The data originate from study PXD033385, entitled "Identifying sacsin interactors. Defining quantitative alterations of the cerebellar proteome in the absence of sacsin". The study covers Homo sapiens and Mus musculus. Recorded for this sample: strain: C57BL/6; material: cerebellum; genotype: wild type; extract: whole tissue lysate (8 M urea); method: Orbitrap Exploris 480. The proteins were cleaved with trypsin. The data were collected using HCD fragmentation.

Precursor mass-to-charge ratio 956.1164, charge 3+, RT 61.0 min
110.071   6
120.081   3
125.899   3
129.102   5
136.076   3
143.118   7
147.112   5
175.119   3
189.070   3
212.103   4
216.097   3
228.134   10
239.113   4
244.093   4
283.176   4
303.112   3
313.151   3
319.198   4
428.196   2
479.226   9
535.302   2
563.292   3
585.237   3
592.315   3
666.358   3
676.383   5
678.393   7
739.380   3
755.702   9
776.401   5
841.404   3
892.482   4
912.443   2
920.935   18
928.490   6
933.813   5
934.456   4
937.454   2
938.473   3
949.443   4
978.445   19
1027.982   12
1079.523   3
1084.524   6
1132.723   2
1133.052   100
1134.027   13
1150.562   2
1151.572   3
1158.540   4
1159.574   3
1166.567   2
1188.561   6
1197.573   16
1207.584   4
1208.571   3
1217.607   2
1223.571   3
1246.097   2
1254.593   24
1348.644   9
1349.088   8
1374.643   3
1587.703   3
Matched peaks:
175.12  y1
678.39  y5
892.48  y7
666.36  y11 2+
776.40  y13 2+
920.94  y15 2+
978.45  y16 2+
1027.98  y17 2+
1084.52  y18 2+
1133.05  y19 2+
1197.57  y20 2+
1254.59  y21 2+
228.13  b3
739.38  y12-NH3 2+
1188.56  y20-H2O 2+
585.24  b6-NH3
143.12  a2
189.07  int(GM)
216.10  int(NE-CO)
244.09  int(NE)
303.11  int(GMN)
136.08  Imm-Y
Candidate: GIGMNEPLVDC[Carbamidomethyl]EGYPRADVDLYQVR (confidence 0.99)
Explained intensity: 60%
Bonds covered: 13 of 24
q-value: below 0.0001